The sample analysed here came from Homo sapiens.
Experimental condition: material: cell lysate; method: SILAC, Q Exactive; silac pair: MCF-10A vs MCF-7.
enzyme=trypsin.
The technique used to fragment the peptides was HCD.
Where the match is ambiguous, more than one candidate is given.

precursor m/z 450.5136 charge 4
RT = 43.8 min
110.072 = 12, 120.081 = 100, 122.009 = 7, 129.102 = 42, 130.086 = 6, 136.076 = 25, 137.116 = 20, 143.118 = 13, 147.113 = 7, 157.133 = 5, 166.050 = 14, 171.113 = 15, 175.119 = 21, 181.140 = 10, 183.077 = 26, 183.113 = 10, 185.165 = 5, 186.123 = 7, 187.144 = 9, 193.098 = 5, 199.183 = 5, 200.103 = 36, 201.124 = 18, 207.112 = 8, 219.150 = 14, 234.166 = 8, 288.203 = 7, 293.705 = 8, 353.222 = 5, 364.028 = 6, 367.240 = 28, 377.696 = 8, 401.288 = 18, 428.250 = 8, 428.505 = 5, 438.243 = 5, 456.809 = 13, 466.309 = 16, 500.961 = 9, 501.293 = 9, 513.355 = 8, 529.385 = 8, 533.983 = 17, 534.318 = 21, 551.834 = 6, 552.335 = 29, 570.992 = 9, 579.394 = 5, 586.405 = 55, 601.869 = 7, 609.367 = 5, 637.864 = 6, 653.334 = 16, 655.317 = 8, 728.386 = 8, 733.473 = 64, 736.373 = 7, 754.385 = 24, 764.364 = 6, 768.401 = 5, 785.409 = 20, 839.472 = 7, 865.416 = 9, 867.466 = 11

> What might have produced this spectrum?
AQVARPGGDTIFGKIIR
Confidence: very high
Alternative assignments: none

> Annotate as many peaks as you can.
{"imm(F)": 120.081, "int. VA-CO": 143.118, "int. VA": 171.113, "y1": 175.119, "b2-NH3": 183.077, "int. GK": 186.123, "b2": 200.103, "y2": 288.203, "y5++": 293.705, "y6++": 367.240, "y3": 401.288, "y14+++": 500.961, "y14+++ iso1": 501.293, "y4": 529.385, "y15+++": 533.983, "y15+++ iso1": 534.318, "y5": 586.405, "y6": 733.473}

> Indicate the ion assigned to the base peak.
m/z 120.081 represents imm(F), namely the immonium ion of phenylalanine.